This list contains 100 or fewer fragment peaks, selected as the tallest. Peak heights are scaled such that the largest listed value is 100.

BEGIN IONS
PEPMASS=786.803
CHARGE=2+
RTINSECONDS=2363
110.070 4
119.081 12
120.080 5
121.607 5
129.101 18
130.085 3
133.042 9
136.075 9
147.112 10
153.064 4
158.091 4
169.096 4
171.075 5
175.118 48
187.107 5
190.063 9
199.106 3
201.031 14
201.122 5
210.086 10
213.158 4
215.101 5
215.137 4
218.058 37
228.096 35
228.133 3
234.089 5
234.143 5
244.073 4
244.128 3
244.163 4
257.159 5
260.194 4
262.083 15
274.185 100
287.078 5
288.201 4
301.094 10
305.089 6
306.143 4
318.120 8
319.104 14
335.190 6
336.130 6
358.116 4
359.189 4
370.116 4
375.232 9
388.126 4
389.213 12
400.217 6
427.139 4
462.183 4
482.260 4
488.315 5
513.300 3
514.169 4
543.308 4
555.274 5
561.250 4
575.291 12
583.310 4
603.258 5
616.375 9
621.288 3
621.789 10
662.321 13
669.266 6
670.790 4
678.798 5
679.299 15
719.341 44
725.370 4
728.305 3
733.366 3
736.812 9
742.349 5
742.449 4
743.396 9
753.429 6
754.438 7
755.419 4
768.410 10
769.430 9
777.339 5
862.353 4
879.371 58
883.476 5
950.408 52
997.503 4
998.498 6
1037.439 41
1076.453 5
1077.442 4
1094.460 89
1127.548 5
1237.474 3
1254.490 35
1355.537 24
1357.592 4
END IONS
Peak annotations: 133.042 imm C(cam), 158.091 y1-NH3, 175.118 y1, 187.107 internal-DV-CO, 190.063 a2, 215.101 internal-DV, 218.058 b2, 234.089 internal-C(cam)T-CO, 244.073 internal-C(cam)T-H2O, 257.159 y2-NH3, 262.083 internal-C(cam)T, 274.185 y2, 287.078 internal-C(cam)GS-H2O, 301.094 b3-H2O, 305.089 internal-C(cam)GS, 319.104 b3, 389.213 y3, 575.291 y4, 662.321 y5, 669.266 y12-H2O^2, 719.341 y6, 862.353 y7-NH3, 879.371 y7, 950.408 y8, 1037.439 y9, 1076.453 y10-H2O, 1077.442 y10-NH3, 1094.460 y10, 1237.474 y11-NH3, 1254.490 y11, 1355.537 y12
Ranked matches:
1. GC(cam)TC(cam)GSAC(cam)GSWDVR [99%]
Theoretical neutral mass: 1571.5915 Da; Intensity explained: 62%; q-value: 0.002; Protein: Resistin (RETN, Q9HD89); Taxon: Homo sapiens; Precursor neutral mass: 1571.591 Da; Termini: one end was not made by the enzyme

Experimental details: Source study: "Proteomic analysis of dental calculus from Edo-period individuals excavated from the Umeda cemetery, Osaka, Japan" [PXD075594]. Material from Homo sapiens was analysed. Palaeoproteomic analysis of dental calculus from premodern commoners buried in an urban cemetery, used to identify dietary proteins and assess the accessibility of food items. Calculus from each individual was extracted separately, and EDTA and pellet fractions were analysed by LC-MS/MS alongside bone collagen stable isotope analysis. Conditions of this sample: material: dental calculus (archaeological). The protease used was trypsin. Tandem mass spectra were obtained on Q Exactive Plus by means of HCD fragmentation.